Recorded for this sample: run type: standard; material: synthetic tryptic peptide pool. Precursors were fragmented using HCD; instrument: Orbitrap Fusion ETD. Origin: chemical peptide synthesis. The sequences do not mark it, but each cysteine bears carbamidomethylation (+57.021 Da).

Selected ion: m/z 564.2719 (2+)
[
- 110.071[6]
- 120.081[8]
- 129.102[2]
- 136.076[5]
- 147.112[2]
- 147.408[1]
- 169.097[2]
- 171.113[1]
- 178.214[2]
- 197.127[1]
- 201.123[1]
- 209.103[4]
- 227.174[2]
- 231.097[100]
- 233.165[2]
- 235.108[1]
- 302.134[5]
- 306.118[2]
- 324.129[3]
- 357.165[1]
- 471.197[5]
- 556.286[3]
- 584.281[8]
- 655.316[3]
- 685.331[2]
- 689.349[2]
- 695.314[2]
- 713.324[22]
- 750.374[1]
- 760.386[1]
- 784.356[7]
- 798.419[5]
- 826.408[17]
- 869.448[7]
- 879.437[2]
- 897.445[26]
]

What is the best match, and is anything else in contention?
HADFLELAPD
Estimated confidence: almost certain
Could also be: none

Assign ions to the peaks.
110.071 immonium H, 120.081 immonium F, 169.097 int AP, 209.103 b2, 231.097 y2, 302.134 y3, 306.118 b3-H2O, 324.129 b3, 357.165 b6^2, 471.197 b4, 556.286 a5, 584.281 b5, 685.331 a6, 695.314 b6-H2O, 713.324 b6, 798.419 a7, 826.408 b7, 869.448 a8, 879.437 b8-H2O, 897.445 b8

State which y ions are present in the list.
y2 and y3.

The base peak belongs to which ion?
m/z 231.097 is identified as y2, representing the last 2 residues (PD), charge 1+.